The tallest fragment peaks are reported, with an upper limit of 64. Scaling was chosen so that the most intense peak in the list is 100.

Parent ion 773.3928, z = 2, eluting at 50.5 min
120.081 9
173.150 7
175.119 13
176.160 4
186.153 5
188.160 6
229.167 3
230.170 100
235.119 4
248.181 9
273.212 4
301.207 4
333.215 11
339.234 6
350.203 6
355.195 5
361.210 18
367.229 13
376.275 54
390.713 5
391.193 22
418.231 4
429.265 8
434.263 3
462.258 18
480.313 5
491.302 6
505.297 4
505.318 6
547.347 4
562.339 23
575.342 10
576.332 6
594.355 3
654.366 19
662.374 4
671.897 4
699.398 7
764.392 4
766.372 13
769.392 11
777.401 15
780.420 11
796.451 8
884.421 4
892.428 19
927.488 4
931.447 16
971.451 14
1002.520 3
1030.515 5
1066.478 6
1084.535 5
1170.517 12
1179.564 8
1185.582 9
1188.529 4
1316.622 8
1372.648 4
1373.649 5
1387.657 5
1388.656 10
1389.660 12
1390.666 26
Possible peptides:
#1 (+229.16)-HLNADFLDSER (0.90)
Modified residues: a TMT 6/10/11-plex tag on the N-terminus | Formula: C64[13C]4H105N18[15N]O22 | Monoisotopic mass: 1544.7786 Da | Mass error: -4.9 ppm | Share of listed intensity explained: 32% | Bonds covered: 7 of 10 | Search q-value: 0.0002
Assignments:
120.081 9 immonium F
173.150 7 n/a
175.119 13 y1
176.160 4 n/a
186.153 5 n/a
188.160 6 n/a
229.167 3 n/a
230.170 100 cleaved tag
235.119 4 n/a
248.181 9 n/a
273.212 4 n/a
301.207 4 n/a
333.215 11 n/a
339.234 6 a1
350.203 6 n/a
355.195 5 n/a
361.210 18 n/a
367.229 13 b1
376.275 54 n/a
390.713 5 b5++
391.193 22 y3
418.231 4 n/a
429.265 8 n/a
434.263 3 n/a
462.258 18 n/a
480.313 5 b2
491.302 6 n/a
505.297 4 n/a
505.318 6 n/a
547.347 4 n/a
562.339 23 n/a
575.342 10 n/a
576.332 6 n/a
594.355 3 b3
654.366 19 n/a
662.374 4 n/a
671.897 4 n/a
699.398 7 n/a
764.392 4 parent-H2O++
766.372 13 y6
769.392 11 n/a
777.401 15 n/a
780.420 11 b5
796.451 8 n/a
884.421 4 n/a
892.428 19 n/a
927.488 4 b6
931.447 16 n/a
971.451 14 n/a
1002.520 3 n/a
1030.515 5 n/a
1066.478 6 y9
1084.535 5 n/a
1170.517 12 n/a
1179.564 8 y10
1185.582 9 n/a
1188.529 4 n/a
1316.622 8 n/a
1372.648 4 n/a
1373.649 5 n/a
1387.657 5 n/a
1388.656 10 n/a
1389.660 12 n/a
1390.666 26 n/a

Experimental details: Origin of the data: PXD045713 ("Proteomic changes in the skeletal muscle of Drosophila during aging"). Sample from Drosophila melanogaster. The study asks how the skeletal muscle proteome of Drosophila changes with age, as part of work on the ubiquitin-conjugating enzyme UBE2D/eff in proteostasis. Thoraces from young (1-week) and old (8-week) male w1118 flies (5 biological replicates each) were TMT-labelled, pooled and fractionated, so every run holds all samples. Sample details: run type: fraction series; strain: w1118; material: thorax (skeletal muscle), male; mixed conditions: age 1 week and 8 weeks; fraction: 12. The enzyme used for digestion was trypsin. Measured on Orbitrap Fusion (HCD).